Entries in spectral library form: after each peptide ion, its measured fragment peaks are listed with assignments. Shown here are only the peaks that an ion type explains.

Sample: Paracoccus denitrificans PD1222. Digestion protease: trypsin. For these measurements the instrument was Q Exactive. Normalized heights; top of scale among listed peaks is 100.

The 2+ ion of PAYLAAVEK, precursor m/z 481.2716
picco 70.0661 int. 100 immonium P
picco 72.0817 int. 13 immonium V
picco 84.0453 int. 2 immonium E-18
picco 84.0816 int. 8 immonium K-17
picco 86.0972 int. 22 immonium L/I
picco 102.0557 int. 4 immonium E
picco 129.1025 int. 10 y1-18
picco 130.0868 int. 7 y1-17
picco 136.0759 int. 10 immonium Y
picco 141.1024 int. 43 a2
picco 147.1129 int. 11 y1
picco 169.0974 int. 41 b2
picco 229.1182 int. 2 int(VE)
picco 235.1082 int. 2 int(AY)
picco 242.1500 int. 2 int(AAV)
picco 256.1654 int. 2 int(LAA)
picco 258.1454 int. 7 y2-18
picco 276.1554 int. 8 y2
picco 332.1607 int. 13 b3
picco 348.1916 int. 5 int(AYL)
picco 355.2340 int. 2 int(LAAV)
picco 375.2248 int. 6 y3
picco 417.2510 int. 2 a4
picco 419.2283 int. 6 int(AYLA)
picco 445.2422 int. 3 b4
picco 446.2610 int. 7 y4
picco 516.2831 int. 2 b5
picco 517.2989 int. 11 y5
picco 587.3195 int. 3 b6
picco 630.3830 int. 9 y6
picco 793.4452 int. 17 y7
picco 864.4829 int. 14 y8
Certainty: secure

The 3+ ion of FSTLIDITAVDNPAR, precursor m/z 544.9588
picco 120.0813 int. 83 immonium F
picco 143.1183 int. 20 int(AV-28)
picco 145.0969 int. 17 int(TA-28)
picco 171.1132 int. 13 int(AV)
picco 173.0923 int. 22 int(TA)
picco 175.1193 int. 40 y1
picco 187.1450 int. 21 int(TL-28)
picco 197.1282 int. 13 int(TL-18)
picco 201.1236 int. 20 int(ID-28)
picco 207.1133 int. 37 a2
picco 215.1392 int. 25 int(TL)
picco 229.1189 int. 13 int(ID)
picco 235.1075 int. 26 b2
picco 284.1620 int. 10 int(STL-18)
picco 302.1723 int. 10 int(STL)
picco 318.1458 int. 26 b3-18
picco 326.1841 int. 17 y3-17
picco 342.2022 int. 5 int(LID)
picco 343.2094 int. 41 y3
picco 431.2296 int. 20 b4-18
picco 440.2243 int. 5 y4-17
picco 443.2504 int. 10 int(TLID)
picco 449.2399 int. 14 b4
picco 457.2527 int. 96 y4
picco 572.2795 int. 100 y5
picco 671.3491 int. 74 y6
picco 677.3574 int. 17 b6
picco 742.3847 int. 63 y7
picco 843.4327 int. 35 y8
Certainty: secure

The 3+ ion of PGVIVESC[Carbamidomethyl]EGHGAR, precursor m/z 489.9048
picco 102.0556 int. 13 immonium E
picco 110.0719 int. 8 immonium H
picco 127.0869 int. 17 a2
picco 129.1024 int. 14 int(GV-28)
picco 133.0433 int. 9 immonium C(cam)
picco 155.0816 int. 100 b2
picco 157.0972 int. 8 int(GV)
picco 175.1192 int. 16 y1
picco 185.1651 int. 43 int(VI-28)
picco 201.1236 int. 26 int(VE-28)
picco 213.1599 int. 25 int(VI)
picco 226.1550 int. 15 a3
picco 229.1185 int. 15 int(VE)
picco 254.1501 int. 69 b3
picco 270.1813 int. 21 int(GVI)
picco 303.1779 int. 24 y3
picco 339.2390 int. 15 a4
picco 367.2341 int. 18 b4
picco 393.6695 int. 7 y7^2
picco 437.1852 int. 21 y8^2
picco 440.2368 int. 13 y4
picco 466.3030 int. 9 b5
picco 492.7018 int. 18 y9-18^2
picco 497.2583 int. 34 y5
picco 501.7066 int. 15 y9^2
picco 551.2410 int. 28 y10^2
picco 607.7837 int. 9 y11^2
picco 626.3013 int. 18 y6
picco 786.3312 int. 15 y7
picco 873.3639 int. 45 y8
picco 1002.4056 int. 48 y9
picco 1101.4760 int. 22 y10
Certainty: secure